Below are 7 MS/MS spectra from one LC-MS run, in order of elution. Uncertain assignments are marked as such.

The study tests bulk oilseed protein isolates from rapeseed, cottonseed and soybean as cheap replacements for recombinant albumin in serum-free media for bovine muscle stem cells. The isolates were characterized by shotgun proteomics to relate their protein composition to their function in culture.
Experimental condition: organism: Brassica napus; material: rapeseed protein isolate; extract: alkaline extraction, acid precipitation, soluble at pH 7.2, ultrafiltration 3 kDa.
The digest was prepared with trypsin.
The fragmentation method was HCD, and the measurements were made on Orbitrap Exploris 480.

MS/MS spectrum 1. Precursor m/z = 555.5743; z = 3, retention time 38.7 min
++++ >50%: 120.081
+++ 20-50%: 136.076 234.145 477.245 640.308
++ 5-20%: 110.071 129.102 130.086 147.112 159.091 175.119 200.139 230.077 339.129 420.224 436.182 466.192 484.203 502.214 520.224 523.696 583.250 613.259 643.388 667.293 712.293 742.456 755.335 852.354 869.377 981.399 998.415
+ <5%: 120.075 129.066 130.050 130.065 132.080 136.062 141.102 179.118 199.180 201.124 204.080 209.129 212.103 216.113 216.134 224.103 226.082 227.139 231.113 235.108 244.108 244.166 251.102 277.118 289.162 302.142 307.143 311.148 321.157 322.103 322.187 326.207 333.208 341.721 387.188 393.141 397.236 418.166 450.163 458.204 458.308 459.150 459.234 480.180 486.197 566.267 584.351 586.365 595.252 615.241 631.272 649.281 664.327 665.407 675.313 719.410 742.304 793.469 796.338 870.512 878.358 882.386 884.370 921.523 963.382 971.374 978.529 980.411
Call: K(hex)NDFENDYGWSK - 90%
Fragment annotation: 120.081 is imm. F, 129.102 is y1-H2O, 130.086 is y1-NH3, 136.076 is imm. Y, 147.112 is y1, 159.091 is imm. W, 216.113 is int(GW-CO), 216.134 is y2-H2O, 230.077 is int(ND), 234.145 is y2, 244.108 is int(GW), 277.118 is int(FE), 387.188 is b2-H2O, 393.141 is int(NDY), 420.224 is y3, 450.163 is int(NDYG), 459.234 is y4-H2O, 477.245 is y4, 502.214 is b3-H2O, 520.224 is b3, 640.308 is y5, 649.281 is b4-H2O, 667.293 is b4, 755.335 is y6, 796.338 is b5, 852.354 is y7-NH3, 869.377 is y7, 980.411 is y8-H2O, 981.399 is y8-NH3, 998.415 is y8

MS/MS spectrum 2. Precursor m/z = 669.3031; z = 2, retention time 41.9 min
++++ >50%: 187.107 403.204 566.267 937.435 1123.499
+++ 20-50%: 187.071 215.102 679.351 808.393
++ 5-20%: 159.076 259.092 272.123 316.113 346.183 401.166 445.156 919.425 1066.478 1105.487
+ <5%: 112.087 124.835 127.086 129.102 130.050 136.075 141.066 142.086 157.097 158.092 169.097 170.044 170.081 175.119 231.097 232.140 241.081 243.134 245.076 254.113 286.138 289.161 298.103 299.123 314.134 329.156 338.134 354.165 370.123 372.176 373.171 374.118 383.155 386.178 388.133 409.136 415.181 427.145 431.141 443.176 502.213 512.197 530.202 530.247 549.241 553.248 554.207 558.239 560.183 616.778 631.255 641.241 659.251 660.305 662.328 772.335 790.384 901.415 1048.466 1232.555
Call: DVGEEELYGGGGR - 75%
Fragment annotation: 112.087 is imm. R-NH3, 129.102 is int(VG-CO), 136.075 is imm. Y, 157.097 is int(VG), 158.092 is y1-NH3, 159.076 is int(GE-CO), 175.119 is y1, 187.071 is int(GE), 187.107 is a2, 215.102 is b2, 231.097 is int(EE-CO), 232.140 is y2, 241.081 is int(EE-H2O), 243.134 is int(EL), 254.113 is b3-H2O, 259.092 is int(EE), 272.123 is b3, 286.138 is int(VGE), 289.161 is y3, 298.103 is int(GEE-H2O), 316.113 is int(GEE), 329.156 is y4-NH3, 346.183 is y4, 354.165 is int(EEL-H2O), 370.123 is int(EEE-H2O), 372.176 is int(EEL), 373.171 is a4, 383.155 is b4-H2O, 386.178 is y5-NH3, 388.133 is int(EEE), 401.166 is b4, 403.204 is y5, 415.181 is int(VGEE), 445.156 is int(GEEE), 502.213 is a5, 512.197 is b5-H2O, 530.202 is b5, 549.241 is y6-NH3, 553.248 is y11-H2O²⁺, 566.267 is y6, 631.255 is a6, 641.241 is b6-H2O, 659.251 is b6, 662.328 is y7-NH3, 679.351 is y7, 772.335 is b7, 790.384 is y8-H2O, 808.393 is y8, 919.425 is y9-H2O, 937.435 is y9, 1048.466 is y10-H2O, 1066.478 is y10, 1105.487 is y11-H2O, 1123.499 is y11

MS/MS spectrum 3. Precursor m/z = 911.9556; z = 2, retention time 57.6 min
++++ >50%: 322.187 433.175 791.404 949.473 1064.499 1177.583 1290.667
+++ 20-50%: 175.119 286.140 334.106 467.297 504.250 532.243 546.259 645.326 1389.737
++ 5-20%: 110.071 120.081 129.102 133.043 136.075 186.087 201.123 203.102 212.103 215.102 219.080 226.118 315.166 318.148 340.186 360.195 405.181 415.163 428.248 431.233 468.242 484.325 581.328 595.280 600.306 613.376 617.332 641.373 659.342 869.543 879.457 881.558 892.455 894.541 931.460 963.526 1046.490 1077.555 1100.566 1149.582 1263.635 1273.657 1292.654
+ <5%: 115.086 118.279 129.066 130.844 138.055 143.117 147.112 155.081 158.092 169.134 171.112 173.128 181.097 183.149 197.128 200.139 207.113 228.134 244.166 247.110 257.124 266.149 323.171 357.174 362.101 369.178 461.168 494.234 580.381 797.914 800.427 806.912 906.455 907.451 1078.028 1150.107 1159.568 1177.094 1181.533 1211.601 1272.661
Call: VDAM(ox)VILDGTPVTGDFR at M+1 - 99%
Fragment annotation: 120.081 is imm. F, 158.092 is y1-NH3, 169.134 is int(PV-CO), 173.128 is int(VT-CO), 175.119 is y1, 197.128 is int(PV), 201.123 is int(VT), 215.102 is b2, 219.080 is int(AM(ox)), 247.110 is int(M(ox)V), 286.140 is b3, 318.148 is int(AM(ox)V), 322.187 is y2, 334.106 is int(DAM(ox)), 360.195 is int(M(ox)VI), 369.178 is b4-CH4SO, 405.181 is a4, 415.163 is b4-H2O, 431.233 is int(AM(ox)VI), 433.175 is b4, 468.242 is b5-CH4SO, 494.234 is y4, 504.250 is a5, 532.243 is b5, 581.328 is b6-CH4SO, 595.280 is y5, 617.332 is a6, 645.326 is b6, 791.404 is y7, 879.457 is parent-CH4SO²⁺, 892.455 is y8, 931.460 is y9-H2O, 949.473 is y9, 1046.490 is y10-H2O, 1064.499 is y10, 1159.568 is y11-H2O, 1177.583 is y11, 1272.661 is y12-H2O, 1273.657 is y12-H2O isotope, 1290.667 is y12, 1389.737 is y13

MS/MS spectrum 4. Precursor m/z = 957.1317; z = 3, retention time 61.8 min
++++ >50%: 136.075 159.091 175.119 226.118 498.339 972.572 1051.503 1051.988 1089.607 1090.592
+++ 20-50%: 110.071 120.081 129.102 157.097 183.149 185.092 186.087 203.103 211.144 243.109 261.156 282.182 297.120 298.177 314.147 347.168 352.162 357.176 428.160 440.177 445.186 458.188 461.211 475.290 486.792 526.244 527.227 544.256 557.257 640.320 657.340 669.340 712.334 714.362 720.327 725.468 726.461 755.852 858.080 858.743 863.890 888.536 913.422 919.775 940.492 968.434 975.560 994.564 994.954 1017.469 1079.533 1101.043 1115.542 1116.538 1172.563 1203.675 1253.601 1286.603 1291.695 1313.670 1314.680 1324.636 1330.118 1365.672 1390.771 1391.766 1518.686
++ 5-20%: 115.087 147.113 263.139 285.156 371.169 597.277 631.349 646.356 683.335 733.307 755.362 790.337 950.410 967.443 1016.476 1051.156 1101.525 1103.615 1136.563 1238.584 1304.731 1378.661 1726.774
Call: LPSPMGESAVDC(cam)AQLSTMPTVSLTIGGK, carrying a sodium ion in place of a proton (+21.982 Da) at an undetermined site - 20%; alternatively IPSPMGESAVDC(cam)AQLSTMPTVSLTIGGK with a sodium ion in place of a proton (+21.982 Da); the site is not settled - 20%
I/L variants: identical fragment masses.
Fragment annotation (best match): 129.102 is y1-H2O, 147.113 is y1, 183.149 is a2, 211.144 is b2, 261.156 is y3, 298.177 is b3, 475.290 is y5, 486.792 is y10²⁺, 646.356 is y13²⁺, 712.334 is b7, 858.080 is y25³⁺, 972.572 is y10, 1079.533 is y21²⁺, 1103.615 is y11, 1172.563 is y23²⁺, 1286.603 is y25²⁺, 1291.695 is y13, 1330.118 is y26²⁺, 1378.661 is y27²⁺

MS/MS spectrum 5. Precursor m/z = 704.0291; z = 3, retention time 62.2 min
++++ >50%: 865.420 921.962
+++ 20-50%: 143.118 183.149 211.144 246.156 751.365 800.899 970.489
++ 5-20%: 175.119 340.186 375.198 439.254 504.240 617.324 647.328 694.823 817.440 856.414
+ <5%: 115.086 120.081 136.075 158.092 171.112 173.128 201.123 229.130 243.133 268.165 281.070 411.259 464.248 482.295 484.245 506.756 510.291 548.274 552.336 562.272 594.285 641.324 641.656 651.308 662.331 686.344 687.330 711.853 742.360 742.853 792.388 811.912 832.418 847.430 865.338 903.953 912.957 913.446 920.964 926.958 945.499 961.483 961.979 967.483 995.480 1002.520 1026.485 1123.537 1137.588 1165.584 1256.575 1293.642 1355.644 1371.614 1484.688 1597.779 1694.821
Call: unassigned

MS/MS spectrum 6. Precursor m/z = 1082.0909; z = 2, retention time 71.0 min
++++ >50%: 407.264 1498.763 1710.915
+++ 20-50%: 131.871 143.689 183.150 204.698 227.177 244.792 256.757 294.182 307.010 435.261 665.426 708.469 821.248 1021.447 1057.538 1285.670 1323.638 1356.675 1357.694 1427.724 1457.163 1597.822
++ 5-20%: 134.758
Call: EPLILVAAADIANNLNQLDR - 90%
Fragment annotation: 227.177 is int(LI), 435.261 is b4-H2O, 665.426 is b6, 1057.538 is y9, 1356.675 is y12, 1427.724 is y13, 1498.763 is y14, 1597.822 is y15, 1710.915 is y16

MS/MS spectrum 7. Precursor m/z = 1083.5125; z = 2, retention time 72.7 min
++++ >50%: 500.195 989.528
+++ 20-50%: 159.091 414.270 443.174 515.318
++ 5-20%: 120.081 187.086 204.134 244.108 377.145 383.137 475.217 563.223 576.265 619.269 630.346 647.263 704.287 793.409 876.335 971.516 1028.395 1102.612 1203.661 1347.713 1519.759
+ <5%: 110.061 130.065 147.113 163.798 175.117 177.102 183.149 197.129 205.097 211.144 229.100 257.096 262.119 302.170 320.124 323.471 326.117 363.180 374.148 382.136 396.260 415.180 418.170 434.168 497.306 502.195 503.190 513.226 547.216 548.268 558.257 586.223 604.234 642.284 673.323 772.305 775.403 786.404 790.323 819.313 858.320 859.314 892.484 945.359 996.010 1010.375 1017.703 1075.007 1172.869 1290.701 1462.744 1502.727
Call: C(pyrocam)IWGFGDGSTIPVYDTPIGK - 75%
Fragment annotation: 120.081 is imm. F, 147.113 is y1, 159.091 is imm. W, 177.102 is int(GF-CO), 183.149 is int(IP-CO), 197.129 is int(PV), 204.134 is y2, 205.097 is int(GF), 211.144 is int(IP), 229.100 is a2, 244.108 is int(WG), 257.096 is b2, 262.119 is int(GFG), 302.170 is int(STI), 320.124 is int(FGD), 377.145 is int(GFGD), 396.260 is y4-H2O, 414.270 is y4, 415.180 is a3, 443.174 is b3, 475.217 is int(PVYD), 497.306 is y5-H2O, 500.195 is b4, 515.318 is y5, 576.265 is int(PVYDT), 619.269 is a5, 630.346 is y6, 647.263 is b5, 673.323 is int(PVYDTP), 704.287 is b6, 775.403 is y7-H2O, 793.409 is y7, 819.313 is b7, 858.320 is b8-H2O, 876.335 is b8, 892.484 is y8, 945.359 is b9-H2O, 971.516 is y9-H2O, 989.528 is y9, 1075.007 is parent-NH3²⁺, 1102.612 is y10, 1203.661 is y11, 1290.701 is y12, 1347.713 is y13, 1462.744 is y14, 1502.727 is y15-NH3, 1519.759 is y15